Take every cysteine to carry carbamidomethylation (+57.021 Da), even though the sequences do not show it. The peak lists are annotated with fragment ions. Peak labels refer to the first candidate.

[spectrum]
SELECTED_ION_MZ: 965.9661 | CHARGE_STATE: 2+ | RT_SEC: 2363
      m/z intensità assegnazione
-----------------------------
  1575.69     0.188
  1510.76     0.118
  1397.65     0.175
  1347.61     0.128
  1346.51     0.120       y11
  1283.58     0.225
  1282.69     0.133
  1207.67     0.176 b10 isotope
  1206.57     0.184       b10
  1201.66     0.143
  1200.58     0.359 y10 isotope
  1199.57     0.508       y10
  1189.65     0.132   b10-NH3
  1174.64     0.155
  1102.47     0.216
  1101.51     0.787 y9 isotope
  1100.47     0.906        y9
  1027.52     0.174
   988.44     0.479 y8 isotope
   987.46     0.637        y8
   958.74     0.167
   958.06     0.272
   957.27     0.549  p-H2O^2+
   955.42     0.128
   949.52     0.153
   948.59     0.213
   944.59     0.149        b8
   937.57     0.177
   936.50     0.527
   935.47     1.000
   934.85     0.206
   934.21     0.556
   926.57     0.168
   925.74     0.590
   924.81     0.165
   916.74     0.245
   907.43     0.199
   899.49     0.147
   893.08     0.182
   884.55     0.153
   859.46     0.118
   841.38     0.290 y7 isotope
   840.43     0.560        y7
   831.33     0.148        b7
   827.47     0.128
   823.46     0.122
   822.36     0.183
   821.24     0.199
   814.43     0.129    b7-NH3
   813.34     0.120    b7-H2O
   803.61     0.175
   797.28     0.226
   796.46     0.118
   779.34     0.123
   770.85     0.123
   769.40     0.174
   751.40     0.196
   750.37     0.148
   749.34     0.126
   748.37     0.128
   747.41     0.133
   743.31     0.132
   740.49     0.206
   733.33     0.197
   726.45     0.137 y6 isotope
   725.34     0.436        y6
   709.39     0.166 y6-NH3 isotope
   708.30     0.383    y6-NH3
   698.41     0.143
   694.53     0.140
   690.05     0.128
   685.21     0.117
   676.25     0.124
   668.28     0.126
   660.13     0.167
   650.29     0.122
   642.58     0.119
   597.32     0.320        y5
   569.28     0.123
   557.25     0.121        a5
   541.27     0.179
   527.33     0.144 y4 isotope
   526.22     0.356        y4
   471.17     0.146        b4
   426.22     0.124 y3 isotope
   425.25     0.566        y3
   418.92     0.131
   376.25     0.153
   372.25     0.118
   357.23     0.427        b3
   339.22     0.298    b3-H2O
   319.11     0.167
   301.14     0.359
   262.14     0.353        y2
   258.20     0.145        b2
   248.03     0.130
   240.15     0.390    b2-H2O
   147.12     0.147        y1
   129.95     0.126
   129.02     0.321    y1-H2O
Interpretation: EKVNNM(+15.99)VLFDQATYDK
Reliability: 0.99
Modified residues: oxidation on M6
Chemical formula: C84H131N21O29S
Precursor mass error: +1.8 ppm
Backbone bonds with an ion: 14 of 15
Measured neutral mass: 1929.918 Da
Order not fixed by the main ion series: E1-K2

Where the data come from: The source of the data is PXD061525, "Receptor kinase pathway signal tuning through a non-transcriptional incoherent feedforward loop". Species sampled: Arabidopsis thaliana. The study asks how CLE45 peptide signalling through the receptor kinase BAM3 regulates its downstream effector MAKR5 in Arabidopsis vascular development. MAKR5-GFP was immunoprecipitated from wild-type or bam3-2 backgrounds after mock or CLE45 treatment in three experiments (roots, seedlings, VISUAL-assay cotyledons). Interactors and MAKR5 phosphorylation were analysed by LC-MS/MS. The sample: treatment: CLE45 peptide; material: roots; dose: 20 nM; time: 3 h treatment; extract: anti-GFP immunoprecipitate, gel lane 15-250 kDa. The digest was prepared with trypsin. Instrument: Orbitrap Fusion. Fragment masses are of low resolution, good to about 0.5 m/z.